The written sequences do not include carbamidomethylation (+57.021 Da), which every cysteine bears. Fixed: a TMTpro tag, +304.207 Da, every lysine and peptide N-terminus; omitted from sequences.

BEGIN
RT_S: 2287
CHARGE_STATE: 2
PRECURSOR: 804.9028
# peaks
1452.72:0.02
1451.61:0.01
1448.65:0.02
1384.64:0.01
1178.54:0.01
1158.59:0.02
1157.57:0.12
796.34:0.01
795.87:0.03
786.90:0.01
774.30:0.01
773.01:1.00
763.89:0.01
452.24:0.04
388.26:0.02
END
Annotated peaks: 1157.57 is y11, 452.24 is b1, 1178.54 is b9, 795.87 is precursor-H2O^2, 1158.59 is y11 13C
Best match: M[Oxidation]PGELSGGEQQR, 0.60
Precursor neutral mass: 1607.791 Da

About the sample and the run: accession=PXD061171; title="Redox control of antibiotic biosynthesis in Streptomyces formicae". The sample was prepared from Streptomyces formicae. Sample conditions: material: whole-cell biomass; medium: SFM agar; time: 5 days growth. Protease: trypsin. The fragmentation method was CID, and the measurements were made on Orbitrap Eclipse. Fragment tolerance: 0.5 m/z.